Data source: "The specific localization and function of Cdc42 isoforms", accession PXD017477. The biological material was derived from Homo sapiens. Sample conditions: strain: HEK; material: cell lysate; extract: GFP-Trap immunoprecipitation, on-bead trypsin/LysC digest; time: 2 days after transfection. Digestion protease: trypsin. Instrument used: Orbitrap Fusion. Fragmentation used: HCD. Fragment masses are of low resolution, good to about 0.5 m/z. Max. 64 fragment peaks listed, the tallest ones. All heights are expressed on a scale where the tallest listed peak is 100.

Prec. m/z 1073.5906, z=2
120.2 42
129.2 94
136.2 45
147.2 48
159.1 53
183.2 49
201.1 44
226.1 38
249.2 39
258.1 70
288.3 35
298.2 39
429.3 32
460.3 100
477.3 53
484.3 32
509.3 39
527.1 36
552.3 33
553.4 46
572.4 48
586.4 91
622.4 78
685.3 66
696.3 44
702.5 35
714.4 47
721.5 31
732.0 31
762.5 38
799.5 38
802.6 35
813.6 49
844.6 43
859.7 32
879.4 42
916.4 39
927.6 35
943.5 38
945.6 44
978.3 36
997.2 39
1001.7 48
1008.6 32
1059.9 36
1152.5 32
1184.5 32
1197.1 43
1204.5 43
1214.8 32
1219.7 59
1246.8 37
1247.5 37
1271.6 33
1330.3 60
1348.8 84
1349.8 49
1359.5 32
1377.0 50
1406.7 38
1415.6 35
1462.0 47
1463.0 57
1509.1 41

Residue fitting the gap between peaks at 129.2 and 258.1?
The match is glutamate (E): gap 128.9, residue mass 129.0.

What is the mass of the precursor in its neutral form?
2145.167 Da, which is the difference m/z − 1.00728 multiplied by 2.

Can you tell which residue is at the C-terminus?
Lysine, i.e. K.

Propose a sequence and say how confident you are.
1) GAEADQIIEYLKQQVSLLK [almost certain, 99%]

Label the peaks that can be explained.
y4 460.3
b2 129.2
y11 1348.8
b3 258.1
b7 685.3
y10 1219.7
y11 M+1 1349.8
y1 147.2
b6 572.4
y12 1462.0
imm. Y 136.2
y8 943.5
b9 927.6

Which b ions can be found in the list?
b2, b3, b6, b7 and b9.

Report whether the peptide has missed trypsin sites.
The peptide has 1, after K12.

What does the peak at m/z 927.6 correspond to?
The peak at m/z 927.6 is the ion b9, which here means the first 9 residues (GAEADQIIE), charge 1+.

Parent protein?
Aminoacyl tRNA synthase complex-interacting multifunctional protein 1 (AIMP1, Q12904), residues 15 to 33.